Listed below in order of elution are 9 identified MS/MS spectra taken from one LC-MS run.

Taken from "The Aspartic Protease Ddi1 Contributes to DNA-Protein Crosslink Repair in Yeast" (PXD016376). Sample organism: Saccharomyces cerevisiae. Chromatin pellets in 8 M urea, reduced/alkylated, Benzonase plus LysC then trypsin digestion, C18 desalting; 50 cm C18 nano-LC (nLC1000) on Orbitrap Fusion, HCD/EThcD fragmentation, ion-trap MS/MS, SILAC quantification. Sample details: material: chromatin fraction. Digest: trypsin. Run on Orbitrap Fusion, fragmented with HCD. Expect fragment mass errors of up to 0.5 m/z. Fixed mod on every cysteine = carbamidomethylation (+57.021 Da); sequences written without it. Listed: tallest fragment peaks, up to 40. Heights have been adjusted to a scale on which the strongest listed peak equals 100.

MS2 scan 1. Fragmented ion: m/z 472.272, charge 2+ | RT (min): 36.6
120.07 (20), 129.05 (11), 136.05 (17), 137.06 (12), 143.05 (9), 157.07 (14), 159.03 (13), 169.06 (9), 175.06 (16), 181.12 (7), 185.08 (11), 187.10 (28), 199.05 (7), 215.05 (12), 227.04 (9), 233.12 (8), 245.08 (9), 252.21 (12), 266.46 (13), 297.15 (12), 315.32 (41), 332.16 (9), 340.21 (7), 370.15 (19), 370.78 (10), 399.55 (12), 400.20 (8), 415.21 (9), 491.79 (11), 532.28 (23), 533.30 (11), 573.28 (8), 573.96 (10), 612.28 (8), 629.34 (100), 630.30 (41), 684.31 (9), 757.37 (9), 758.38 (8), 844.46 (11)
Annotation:
m/z 120.07: imm. F
m/z 157.07: y1-H2O
m/z 159.03: a2
m/z 169.06: b2-H2O
m/z 175.06: y1
m/z 187.10: b2
m/z 297.15: b3-H2O
m/z 315.32: y5^2
m/z 532.28: y4
m/z 533.30: y4+i
m/z 629.34: y5
m/z 630.30: y5+i
m/z 757.37: y6
m/z 844.46: y7
Putative peptide: VSQPPFIR
Match confidence: very strong, 99%
Mods: none | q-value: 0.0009 | Neutral mass: 942.529 Da | Order not fixed by the main ion series: P5-I7

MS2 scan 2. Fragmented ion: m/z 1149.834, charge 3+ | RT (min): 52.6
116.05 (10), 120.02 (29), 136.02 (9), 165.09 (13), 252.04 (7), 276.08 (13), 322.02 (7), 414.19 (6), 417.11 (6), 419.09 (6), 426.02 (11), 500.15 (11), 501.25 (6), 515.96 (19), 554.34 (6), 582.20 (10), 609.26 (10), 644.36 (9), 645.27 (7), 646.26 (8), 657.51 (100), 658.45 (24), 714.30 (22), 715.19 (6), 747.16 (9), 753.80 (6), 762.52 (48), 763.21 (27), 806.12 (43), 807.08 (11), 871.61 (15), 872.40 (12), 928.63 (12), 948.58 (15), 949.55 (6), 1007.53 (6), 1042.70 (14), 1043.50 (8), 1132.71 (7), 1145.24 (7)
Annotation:
m/z 120.02: imm. F
m/z 276.08: b2
m/z 515.96: y8^2
m/z 554.34: y4-H2O
m/z 609.26: y10^2
m/z 657.51: y17^3 or y11^2
m/z 714.30: y12^2
m/z 762.52: y13^2
m/z 763.21: b6
m/z 806.12: y14^2
m/z 871.61: y15^2
m/z 948.58: b8
m/z 949.55: b8+i
m/z 1042.70: y18^2
Putative peptide: FQDDEQNAGEDDNDIMSPLPADEEAELQRR
Match confidence: strong, 90%
Mods: none | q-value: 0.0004 | Neutral mass: 3446.480 Da | Order not fixed by the main ion series: F1-Q2, D3-Q6, N7-A8, G9-D12, N13-I15, L19-P20, A21-D22, E23-R30

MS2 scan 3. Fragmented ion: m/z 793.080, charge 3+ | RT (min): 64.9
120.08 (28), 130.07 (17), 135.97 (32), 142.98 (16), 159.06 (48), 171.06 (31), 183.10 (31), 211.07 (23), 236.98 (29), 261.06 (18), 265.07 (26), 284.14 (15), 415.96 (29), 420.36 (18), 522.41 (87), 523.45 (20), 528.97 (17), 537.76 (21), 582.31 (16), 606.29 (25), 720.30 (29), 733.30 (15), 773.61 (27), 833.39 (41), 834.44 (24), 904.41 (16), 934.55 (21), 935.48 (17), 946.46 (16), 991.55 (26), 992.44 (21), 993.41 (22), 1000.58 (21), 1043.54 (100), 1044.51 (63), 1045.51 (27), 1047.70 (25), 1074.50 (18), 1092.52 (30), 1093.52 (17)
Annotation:
m/z 130.07: y1-NH3
m/z 135.97: imm. Y
m/z 159.06: imm. W
m/z 171.06: b2
m/z 284.14: b3
m/z 522.41: y8^2
m/z 537.76: b10-H2O^2
m/z 606.29: y4
m/z 720.30: y5
m/z 833.39: y6
m/z 834.44: y6+i
m/z 904.41: b8
m/z 946.46: y7
m/z 991.55: b9
m/z 992.44: b9+i
m/z 1043.54: y8
m/z 1044.51: y8+i
m/z 1047.70: y17^2
m/z 1074.50: b10-H2O
m/z 1092.52: b10
m/z 1093.52: b10+i
Putative peptide: VALYGRDESTLEPLLNWCLK
Match confidence: very strong, 99%
Mods: only the fixed ones | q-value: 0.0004 | Neutral mass: 2376.218 Da | Order not fixed by the main ion series: V1-A2, Y4-E8, L11-E12, W17-K20

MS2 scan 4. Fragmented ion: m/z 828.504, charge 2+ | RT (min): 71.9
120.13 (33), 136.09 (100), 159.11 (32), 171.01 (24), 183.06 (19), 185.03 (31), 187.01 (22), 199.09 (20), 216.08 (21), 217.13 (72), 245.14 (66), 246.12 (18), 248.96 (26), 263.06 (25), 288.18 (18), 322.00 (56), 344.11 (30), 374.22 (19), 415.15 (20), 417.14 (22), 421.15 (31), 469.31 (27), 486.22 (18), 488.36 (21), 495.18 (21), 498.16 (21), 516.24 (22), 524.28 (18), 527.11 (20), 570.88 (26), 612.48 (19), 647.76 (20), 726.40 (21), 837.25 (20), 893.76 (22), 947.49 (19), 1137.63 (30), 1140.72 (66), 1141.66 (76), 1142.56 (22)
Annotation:
m/z 217.13: a2
m/z 245.14: b2
m/z 344.11: b3
m/z 415.15: b4
m/z 469.31: y4-NH3
m/z 486.22: y4
m/z 488.36: a5
m/z 498.16: b5-H2O
m/z 516.24: b5
m/z 570.88: y10^2
m/z 612.48: y11-H2O^2
m/z 726.40: b7
m/z 1140.72: y10
Putative peptide: MIVATPIETTILLIK
Match confidence: strong, 90%
Mods: none | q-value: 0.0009 | Neutral mass: 1654.993 Da | Order not fixed by the main ion series: M1-I2, P6-I7, E8-I11, L12-K15

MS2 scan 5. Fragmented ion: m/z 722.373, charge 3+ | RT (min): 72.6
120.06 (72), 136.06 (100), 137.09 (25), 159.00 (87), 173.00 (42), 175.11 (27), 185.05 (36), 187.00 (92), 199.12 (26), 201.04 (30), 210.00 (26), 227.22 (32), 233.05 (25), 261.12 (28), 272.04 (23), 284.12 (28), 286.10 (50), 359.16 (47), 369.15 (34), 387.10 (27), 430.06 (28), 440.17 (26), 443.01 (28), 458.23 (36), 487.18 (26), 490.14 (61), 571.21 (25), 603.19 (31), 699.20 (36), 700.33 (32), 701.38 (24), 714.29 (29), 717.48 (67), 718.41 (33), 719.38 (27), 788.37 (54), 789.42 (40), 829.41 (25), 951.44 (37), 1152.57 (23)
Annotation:
m/z 136.06: imm. Y
m/z 159.00: a2
m/z 175.11: y1
m/z 187.00: b2
m/z 286.10: b3
m/z 359.16: y3
m/z 369.15: b4-H2O
m/z 387.10: b4
m/z 440.17: b5-H2O
m/z 458.23: b5
m/z 490.14: y4
m/z 571.21: b6
m/z 603.19: y5
m/z 717.48: y6
m/z 718.41: y6+i
m/z 788.37: y7
m/z 829.41: b16-H2O^2
m/z 951.44: y8
m/z 1152.57: y10
Putative peptide: DAVTALNSLQSNYANIMAIR
Match confidence: very strong, 99%
Mods: none | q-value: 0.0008 | Neutral mass: 2164.097 Da | Order not fixed by the main ion series: D1-A2, N7-Q10, S11-N12, A18-I19

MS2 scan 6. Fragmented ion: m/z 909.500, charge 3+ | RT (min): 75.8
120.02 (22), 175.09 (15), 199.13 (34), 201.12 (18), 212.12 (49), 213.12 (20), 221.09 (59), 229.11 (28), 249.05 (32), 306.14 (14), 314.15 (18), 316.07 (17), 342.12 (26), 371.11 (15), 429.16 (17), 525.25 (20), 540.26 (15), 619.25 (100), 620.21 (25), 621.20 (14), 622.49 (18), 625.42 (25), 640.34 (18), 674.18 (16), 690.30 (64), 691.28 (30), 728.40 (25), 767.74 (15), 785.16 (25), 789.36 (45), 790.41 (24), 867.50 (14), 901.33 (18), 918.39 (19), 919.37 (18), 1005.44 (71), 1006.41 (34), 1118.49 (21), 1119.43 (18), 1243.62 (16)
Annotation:
m/z 175.09: y1
m/z 199.13: a2
m/z 306.14: y2
m/z 314.15: b3
m/z 371.11: b4
m/z 619.25: y5
m/z 620.21: y5+i
m/z 625.42: b14-H2O^2
m/z 640.34: b7
m/z 690.30: y6
m/z 691.28: y6+i
m/z 789.36: y7
m/z 790.41: y7+i
m/z 867.50: b10
m/z 901.33: y8-NH3
m/z 918.39: y8
m/z 1005.44: y9
m/z 1006.41: y9+i
m/z 1118.49: y10
m/z 1119.43: y10+i
Putative peptide: IISGLGVGGITVLSPMLISEVAPSEMR
Match confidence: strong, 90%
Mods: none | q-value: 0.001 | Neutral mass: 2725.478 Da | Order not fixed by the main ion series: I1-S3, L5-V7, G8-I10, T11-L17, P23-E25

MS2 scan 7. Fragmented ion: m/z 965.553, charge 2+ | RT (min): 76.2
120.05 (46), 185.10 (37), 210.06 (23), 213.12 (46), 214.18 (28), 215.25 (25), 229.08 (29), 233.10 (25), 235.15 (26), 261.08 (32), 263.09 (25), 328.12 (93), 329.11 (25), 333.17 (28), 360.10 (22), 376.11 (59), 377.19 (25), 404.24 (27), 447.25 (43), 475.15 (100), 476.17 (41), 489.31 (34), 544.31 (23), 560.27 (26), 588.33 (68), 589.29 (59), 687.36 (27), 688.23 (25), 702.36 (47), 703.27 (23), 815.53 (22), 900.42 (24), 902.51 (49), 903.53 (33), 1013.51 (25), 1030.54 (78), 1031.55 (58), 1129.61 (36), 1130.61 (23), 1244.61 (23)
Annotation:
m/z 120.05: imm. F
m/z 185.10: a2
m/z 213.12: b2
m/z 229.08: y2-NH3
m/z 328.12: b3
m/z 333.17: y3
m/z 404.24: y4
m/z 447.25: a4
m/z 475.15: y5 or b4
m/z 560.27: a5
m/z 588.33: b5
m/z 589.29: y6
m/z 687.36: b6
m/z 702.36: y7
m/z 703.27: y7+i
m/z 815.53: y8
m/z 900.42: b8
m/z 902.51: y9
m/z 903.53: y9+i
m/z 1013.51: y10-NH3
m/z 1030.54: y10
m/z 1031.55: y10+i
m/z 1129.61: y11
m/z 1130.61: y11+i
Putative peptide: LVDFLVNVQSILNAASVK
Match confidence: very strong, 99%
Mods: none | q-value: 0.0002 | Neutral mass: 1929.091 Da | Order not fixed by the main ion series: L1-V2, F4-L5, N13-A14, S16-K18

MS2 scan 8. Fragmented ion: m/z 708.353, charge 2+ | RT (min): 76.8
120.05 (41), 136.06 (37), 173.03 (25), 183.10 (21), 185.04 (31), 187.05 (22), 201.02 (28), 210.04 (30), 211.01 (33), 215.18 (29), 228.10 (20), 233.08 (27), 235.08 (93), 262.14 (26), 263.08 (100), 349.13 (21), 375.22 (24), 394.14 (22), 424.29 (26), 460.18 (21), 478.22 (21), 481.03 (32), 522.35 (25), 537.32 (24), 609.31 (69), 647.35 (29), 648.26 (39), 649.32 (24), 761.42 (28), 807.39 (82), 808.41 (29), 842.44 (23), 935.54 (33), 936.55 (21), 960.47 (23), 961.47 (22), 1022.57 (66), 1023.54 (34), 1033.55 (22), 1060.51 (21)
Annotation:
m/z 120.05: imm. F
m/z 235.08: a2
m/z 262.14: y2
m/z 263.08: b2
m/z 375.22: y3
m/z 394.14: b3
m/z 481.03: b4
m/z 522.35: y4
m/z 609.31: y5
m/z 807.39: y7 or b7
m/z 935.54: y8
m/z 936.55: y8+i
m/z 1022.57: y9
m/z 1023.54: y9+i
Putative peptide: DFMSQVVSFISR
Match confidence: very strong, 99%
Mods: none | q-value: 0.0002 | Neutral mass: 1414.691 Da | Order not fixed by the main ion series: D1-F2, Q5-V7, S11-R12

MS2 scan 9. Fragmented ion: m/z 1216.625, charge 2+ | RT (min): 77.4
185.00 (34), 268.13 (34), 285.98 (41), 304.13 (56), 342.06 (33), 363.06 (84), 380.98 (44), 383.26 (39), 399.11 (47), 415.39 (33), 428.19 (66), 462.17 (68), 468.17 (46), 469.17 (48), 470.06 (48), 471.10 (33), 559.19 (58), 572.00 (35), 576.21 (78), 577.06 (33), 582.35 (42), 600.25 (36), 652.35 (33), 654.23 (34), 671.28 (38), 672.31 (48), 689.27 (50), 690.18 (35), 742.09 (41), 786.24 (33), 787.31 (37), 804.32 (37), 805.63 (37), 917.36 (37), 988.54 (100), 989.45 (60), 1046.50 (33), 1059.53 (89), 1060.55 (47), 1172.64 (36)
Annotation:
m/z 342.06: b3-H2O
m/z 363.06: y3
m/z 399.11: b4-H2O
m/z 462.17: y4
m/z 576.21: y5
m/z 577.06: y5+i
m/z 689.27: y6
m/z 786.24: b8-H2O
m/z 804.32: b8
m/z 917.36: b9
m/z 988.54: y9
m/z 989.45: y9+i
m/z 1059.53: y10
m/z 1060.55: y10+i
m/z 1172.64: y11
Putative peptide: IDMGDGTNLVMILAGELLNVSEK
Match confidence: strong, 90%
Mods: none | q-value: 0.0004 | Neutral mass: 2431.235 Da | Order not fixed by the main ion series: I1-N8, V10-I12, G15-L17, S21-K23